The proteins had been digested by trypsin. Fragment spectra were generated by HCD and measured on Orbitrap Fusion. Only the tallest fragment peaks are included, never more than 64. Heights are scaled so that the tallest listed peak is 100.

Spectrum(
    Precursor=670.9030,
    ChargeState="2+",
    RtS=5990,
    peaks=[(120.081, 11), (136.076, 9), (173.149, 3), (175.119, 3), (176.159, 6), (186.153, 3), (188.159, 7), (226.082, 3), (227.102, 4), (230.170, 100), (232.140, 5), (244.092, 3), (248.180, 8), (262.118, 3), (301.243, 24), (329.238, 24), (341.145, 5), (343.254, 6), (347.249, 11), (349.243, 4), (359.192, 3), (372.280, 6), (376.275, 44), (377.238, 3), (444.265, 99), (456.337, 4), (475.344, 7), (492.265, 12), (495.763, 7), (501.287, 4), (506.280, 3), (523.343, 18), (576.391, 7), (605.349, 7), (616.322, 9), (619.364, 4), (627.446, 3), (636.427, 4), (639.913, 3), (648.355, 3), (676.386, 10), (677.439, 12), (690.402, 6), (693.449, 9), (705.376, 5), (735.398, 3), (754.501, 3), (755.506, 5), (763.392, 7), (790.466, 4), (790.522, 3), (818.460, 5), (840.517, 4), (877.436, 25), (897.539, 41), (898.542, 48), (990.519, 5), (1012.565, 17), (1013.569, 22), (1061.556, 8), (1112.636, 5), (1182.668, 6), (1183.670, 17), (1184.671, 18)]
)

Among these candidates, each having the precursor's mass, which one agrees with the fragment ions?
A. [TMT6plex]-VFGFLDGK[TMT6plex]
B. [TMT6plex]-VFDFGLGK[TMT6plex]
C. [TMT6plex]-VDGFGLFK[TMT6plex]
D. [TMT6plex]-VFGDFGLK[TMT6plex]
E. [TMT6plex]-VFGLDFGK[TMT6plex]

Answer: C
Series b and y, matched ions: 3 for A, 3 for B, 13 for C, 5 for D and 3 for E.

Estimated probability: 0.99
Fragment annotation: 120.08 imm F | 230.17 intact tag | 262.12 internal GFG | 301.24 a1 | 329.24 b1 | 376.28 y1 | 444.27 b2 | 501.29 b3 | 523.34 y2 | 636.43 y3 | 648.36 b4 | 693.45 y4 | 705.38 b5 | 790.47 a6 | 818.46 b6 | 840.52 y5 | 897.54 y6 | 1012.57 y7